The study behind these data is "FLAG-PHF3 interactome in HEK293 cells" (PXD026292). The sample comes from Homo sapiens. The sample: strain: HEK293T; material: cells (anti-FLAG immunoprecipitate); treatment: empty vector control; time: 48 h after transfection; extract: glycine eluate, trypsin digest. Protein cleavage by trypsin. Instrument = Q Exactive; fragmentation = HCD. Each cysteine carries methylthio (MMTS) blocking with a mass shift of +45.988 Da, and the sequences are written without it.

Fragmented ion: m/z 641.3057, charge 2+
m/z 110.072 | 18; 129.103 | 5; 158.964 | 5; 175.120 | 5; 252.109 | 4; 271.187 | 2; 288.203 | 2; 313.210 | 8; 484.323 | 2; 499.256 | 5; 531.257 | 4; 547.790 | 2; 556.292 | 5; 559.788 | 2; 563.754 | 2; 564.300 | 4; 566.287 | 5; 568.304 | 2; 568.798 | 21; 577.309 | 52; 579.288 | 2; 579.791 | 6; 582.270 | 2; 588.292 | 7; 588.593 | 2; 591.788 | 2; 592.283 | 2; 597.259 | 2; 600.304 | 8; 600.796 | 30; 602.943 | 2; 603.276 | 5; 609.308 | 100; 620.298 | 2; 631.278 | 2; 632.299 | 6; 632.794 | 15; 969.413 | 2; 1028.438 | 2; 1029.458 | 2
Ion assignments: y1 175.120; y2 288.203; b2 313.210; y4 582.270; precursor-CH4SO^2+ 609.308; precursor-H2O^2+ 632.299; precursor-NH3^2+ 632.794; y7 969.413
Top hit: RREEEM(+15.99)M(+15.99)IR
Conf.: 0.90
Molecular formula: C49H88N18O18S2 | Error: +0.2 ppm | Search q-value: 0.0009 | Protein match: Splicing factor, proline- and glutamine-rich (SFPQ, P23246) | Location: 573-581 | Precursor neutral mass: 1280.597 Da